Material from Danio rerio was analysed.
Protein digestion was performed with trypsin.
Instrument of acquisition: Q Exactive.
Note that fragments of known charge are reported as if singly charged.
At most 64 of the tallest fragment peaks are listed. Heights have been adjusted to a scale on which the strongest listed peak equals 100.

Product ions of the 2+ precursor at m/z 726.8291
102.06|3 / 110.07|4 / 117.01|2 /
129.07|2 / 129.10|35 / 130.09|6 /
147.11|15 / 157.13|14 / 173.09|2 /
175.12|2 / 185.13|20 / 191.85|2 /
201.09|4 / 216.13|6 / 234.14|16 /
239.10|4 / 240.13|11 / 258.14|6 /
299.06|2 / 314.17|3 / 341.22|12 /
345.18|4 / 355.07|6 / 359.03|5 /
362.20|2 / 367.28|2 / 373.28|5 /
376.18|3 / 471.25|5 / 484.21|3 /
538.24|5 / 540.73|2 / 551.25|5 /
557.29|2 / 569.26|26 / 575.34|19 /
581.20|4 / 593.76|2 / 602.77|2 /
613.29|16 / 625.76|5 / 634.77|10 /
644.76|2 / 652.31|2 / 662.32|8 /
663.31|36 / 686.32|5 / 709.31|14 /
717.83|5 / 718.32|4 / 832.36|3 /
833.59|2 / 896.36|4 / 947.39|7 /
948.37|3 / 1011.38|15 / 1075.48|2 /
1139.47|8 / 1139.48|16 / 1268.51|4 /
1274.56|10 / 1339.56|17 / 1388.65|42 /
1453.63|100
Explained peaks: y1 +K at 147.11 | y2 +S at 234.14 | y3 +Q at 362.20 | y7 at 896.36 | y8 +D at 1011.38 | y9 +K at 1139.48 | y10 +E at 1268.51 | y10^2+ at 634.77 | y11 +A at 1339.56 | b2 +LA at 185.13 | b3 +E at 314.17 | b5 +KD at 557.29 | b6 +E at 686.32 | y1-H2O at 129.10 | y1-NH3 at 130.09 | y2-H2O at 216.13 | y3-NH3 at 345.18 | y7-CH4SO at 832.36 | y8-CH4SO at 947.39 | y10-CH4SO^2+ at 602.77 | y10-H2O^2+ at 625.76 | b11-H2O^2+ at 644.76 | a2 at 157.13 | parent-H2O^2+ at 717.83 | parent-NH3^2+ at 718.32 | immonium E at 102.06
Proposed sequence: LAEKDEEM[Oxidation]EQSK
Est. probability: 99%
Mods: oxidation on M8
Calculated mass: 1451.6450 Da
Share of listed intensity explained: 37%
Cleavages seen: 9 of 11
From protein: Myosin heavy chain 7 (myh7, F1QZW1)
Organism: Danio rerio
Stretches of unproven order: E7-E9